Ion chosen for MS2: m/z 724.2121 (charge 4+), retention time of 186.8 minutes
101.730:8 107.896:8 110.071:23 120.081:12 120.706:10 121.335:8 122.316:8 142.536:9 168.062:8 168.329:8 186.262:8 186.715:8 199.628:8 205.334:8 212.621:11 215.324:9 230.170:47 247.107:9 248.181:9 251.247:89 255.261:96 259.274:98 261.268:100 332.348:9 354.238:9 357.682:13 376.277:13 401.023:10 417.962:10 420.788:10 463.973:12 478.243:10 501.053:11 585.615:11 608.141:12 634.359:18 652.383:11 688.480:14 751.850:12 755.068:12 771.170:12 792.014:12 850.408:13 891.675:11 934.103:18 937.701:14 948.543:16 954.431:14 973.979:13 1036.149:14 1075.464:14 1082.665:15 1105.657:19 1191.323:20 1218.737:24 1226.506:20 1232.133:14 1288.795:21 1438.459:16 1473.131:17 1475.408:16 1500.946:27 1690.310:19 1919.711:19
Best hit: (tmt)-TK(tmt)HLLDALVLLINK(tmt)EEK(tmt)
Probability: 90%
Mods: a TMT 6/10/11-plex tag on the N-terminus, a TMT 6/10/11-plex tag on K2, a TMT 6/10/11-plex tag on K14 and a TMT 6/10/11-plex tag on K17
Error: +0.2 ppm
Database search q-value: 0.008
Organism: Mytilus galloprovincialis
Neutral mass: 2892.819 Da
Order not shown by the fragments: T1-K2, H3-L11, N13-K14
Annotation:
101.730 8 none
107.896 8 none
110.071 23 Imm-H
120.081 12 none
120.706 10 none
121.335 8 none
122.316 8 none
142.536 9 none
168.062 8 none
168.329 8 none
186.262 8 none
186.715 8 none
199.628 8 none
205.334 8 none
212.621 11 none
215.324 9 none
230.170 47 intact tag
247.107 9 none
248.181 9 none
251.247 89 none
255.261 96 none
259.274 98 none
261.268 100 none
332.348 9 none
354.238 9 none
357.682 13 none
376.277 13 y1
401.023 10 none
417.962 10 none
420.788 10 none
463.973 12 none
478.243 10 none
501.053 11 none
585.615 11 none
608.141 12 none
634.359 18 y3
652.383 11 none
688.480 14 b2
751.850 12 none
755.068 12 none
771.170 12 none
792.014 12 none
850.408 13 none
891.675 11 none
934.103 18 none
937.701 14 none
948.543 16 none
954.431 14 none
973.979 13 none
1036.149 14 none
1075.464 14 none
1082.665 15 none
1105.657 19 y5
1191.323 20 none
1218.737 24 y6
1226.506 20 none
1232.133 14 none
1288.795 21 none
1438.459 16 none
1473.131 17 none
1475.408 16 none
1500.946 27 none
1690.310 19 none
1919.711 19 none

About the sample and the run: The sample material stems from Mytilus galloprovincialis. Conditions of this sample: run type: fraction series; material: gills; mixed conditions: control, solvent control (acetone) and TDCPP 10 µg/L at 7 and 28 days; extract: high pH reversed-phase peptide fraction; fraction: fraction 8. Protease: trypsin. What were the spectra measured on? LTQ Orbitrap Elite.